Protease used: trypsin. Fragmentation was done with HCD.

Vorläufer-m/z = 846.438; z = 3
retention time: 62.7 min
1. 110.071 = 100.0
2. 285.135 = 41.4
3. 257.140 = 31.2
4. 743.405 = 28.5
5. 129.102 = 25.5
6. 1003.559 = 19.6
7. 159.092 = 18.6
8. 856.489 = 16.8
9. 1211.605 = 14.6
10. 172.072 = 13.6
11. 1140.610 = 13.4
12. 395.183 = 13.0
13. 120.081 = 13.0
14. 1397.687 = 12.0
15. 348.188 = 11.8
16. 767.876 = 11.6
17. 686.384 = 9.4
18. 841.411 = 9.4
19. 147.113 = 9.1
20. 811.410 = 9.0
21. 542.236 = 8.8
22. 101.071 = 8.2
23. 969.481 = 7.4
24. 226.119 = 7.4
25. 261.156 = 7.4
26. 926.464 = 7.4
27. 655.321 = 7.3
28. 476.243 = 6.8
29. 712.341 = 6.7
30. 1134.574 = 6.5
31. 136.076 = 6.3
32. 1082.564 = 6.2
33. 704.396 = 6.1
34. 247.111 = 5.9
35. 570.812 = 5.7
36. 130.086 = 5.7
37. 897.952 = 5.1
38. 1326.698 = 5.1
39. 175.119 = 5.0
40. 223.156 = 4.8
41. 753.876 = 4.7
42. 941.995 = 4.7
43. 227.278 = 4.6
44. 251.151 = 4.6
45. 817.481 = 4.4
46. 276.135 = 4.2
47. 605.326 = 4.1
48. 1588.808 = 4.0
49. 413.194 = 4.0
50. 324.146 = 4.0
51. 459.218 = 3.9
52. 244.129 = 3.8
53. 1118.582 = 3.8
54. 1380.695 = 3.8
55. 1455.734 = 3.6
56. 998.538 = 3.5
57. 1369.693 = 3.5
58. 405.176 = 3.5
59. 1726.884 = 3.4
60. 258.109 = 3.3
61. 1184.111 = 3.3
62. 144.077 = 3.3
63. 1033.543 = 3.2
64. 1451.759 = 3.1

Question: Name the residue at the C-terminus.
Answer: Lysine, K.

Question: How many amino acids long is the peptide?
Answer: Peptide length = 22 residues.

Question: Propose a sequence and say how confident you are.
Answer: HFQELGVTGLEWHFIGPLQSNK (prob. 99%)

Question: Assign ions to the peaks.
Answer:
101.07	imm. Q
110.07	imm. H
120.08	imm. F
129.10	y(1)-H2O
130.09	y(1)-NH3
147.11	y(1)
159.09	imm. W
244.13	y(2)-NH3
257.14	a(2)
258.11	internal-QE
261.16	y(2)
276.14	internal-FQ
285.14	b(2)
324.15	internal-WH
348.19	y(3)
395.18	b(3)-H2O
405.18	internal-FQE
413.19	b(3)
459.22	y(4)-NH3
476.24	y(4)
542.24	b(4)
570.81	y(10)++
655.32	b(5)
686.38	y(6)
712.34	b(6)
743.41	y(7)
767.88	b(13)++
811.41	b(7)
841.41	b(14)++
856.49	y(8)
897.95	b(15)++
926.46	b(16)++
942.00	y(17)++
969.48	b(9)
998.54	y(18)++
1003.56	y(9)
1082.56	b(10)
1118.58	y(20)-NH3++
1140.61	y(10)
1211.61	b(11)
1326.70	y(11)
1369.69	a(12)
1397.69	b(12)
1455.73	y(12)
1726.88	y(15)

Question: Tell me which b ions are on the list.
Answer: b2, b3, b4, b5, b6, b7, b9, b10, b11, b12, b13, b14, b15 and b16.

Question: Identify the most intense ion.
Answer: m/z: 110.071 | Ion: imm. H | Description: the immonium ion of histidine